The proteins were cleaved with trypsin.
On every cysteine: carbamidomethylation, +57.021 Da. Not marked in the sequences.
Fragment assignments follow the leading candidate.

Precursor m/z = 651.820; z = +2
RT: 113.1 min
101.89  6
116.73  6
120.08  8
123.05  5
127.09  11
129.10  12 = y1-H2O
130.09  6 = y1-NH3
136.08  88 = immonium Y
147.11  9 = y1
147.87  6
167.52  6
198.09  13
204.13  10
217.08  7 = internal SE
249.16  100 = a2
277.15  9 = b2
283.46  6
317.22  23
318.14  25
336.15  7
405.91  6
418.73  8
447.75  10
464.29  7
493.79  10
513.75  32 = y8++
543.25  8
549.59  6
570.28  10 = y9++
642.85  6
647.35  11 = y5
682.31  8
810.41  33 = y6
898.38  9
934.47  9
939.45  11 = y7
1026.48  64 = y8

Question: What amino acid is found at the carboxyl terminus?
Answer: K, that is, lysine.

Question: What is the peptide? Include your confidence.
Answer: YLSEYQESRK 99%

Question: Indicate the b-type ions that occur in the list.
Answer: b2.